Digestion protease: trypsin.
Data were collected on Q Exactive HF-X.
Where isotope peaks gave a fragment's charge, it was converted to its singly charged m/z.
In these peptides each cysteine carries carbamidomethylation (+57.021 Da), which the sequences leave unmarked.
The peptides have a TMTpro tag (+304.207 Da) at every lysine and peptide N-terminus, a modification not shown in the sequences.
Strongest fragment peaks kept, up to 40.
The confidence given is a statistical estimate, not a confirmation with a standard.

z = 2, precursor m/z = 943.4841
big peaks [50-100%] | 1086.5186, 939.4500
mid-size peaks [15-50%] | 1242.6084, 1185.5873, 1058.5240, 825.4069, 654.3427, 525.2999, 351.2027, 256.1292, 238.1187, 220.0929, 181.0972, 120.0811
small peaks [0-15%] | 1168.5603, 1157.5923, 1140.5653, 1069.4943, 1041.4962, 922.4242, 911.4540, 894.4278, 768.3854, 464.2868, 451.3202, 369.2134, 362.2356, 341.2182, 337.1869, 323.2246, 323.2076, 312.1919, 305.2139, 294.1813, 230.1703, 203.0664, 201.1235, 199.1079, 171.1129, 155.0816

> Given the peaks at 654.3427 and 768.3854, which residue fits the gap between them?
The residue mass of asparagine (N) is 114.0429, which matches the gap of 114.0427.

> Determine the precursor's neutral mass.
A neutral mass of 1884.954 Da follows from (m/z − 1.00728) × 2.

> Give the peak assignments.
220.0929 y2, 362.2356 b1, 525.2999 b2, 654.3427 b3, 768.3854 b4, 825.4069 b5, 939.4500 b6, 1086.5186 b7, 1185.5873 b8, 1242.6084 b9, 203.0664 y2-NH3, 922.4242 b6-NH3, 1069.4943 b7-NH3, 1168.5603 b8-NH3, 911.4540 a6, 1058.5240 a7, 1157.5923 a8, 155.0816 int(GP), 171.1129 int(PT-CO), 181.0972 int(PT-H2O), 199.1079 int(PT), 201.1235 int(IS), 238.1187 int(GPT-H2O), 256.1292 int(GPT), 294.1813 int(PTI-H2O), 312.1919 int(PTI), 369.2134 int(GPTI), 120.0811 Imm-F, 305.2139 cleaved tag

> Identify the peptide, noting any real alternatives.
GYENGNFVGPTIISN (confidence 0.99)

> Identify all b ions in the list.
b1, b2, b3, b4, b5, b6, b7, b8 and b9.

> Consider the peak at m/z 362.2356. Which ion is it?
For m/z 362.2356, the assignment is b1: the first residue (G), charge 1+.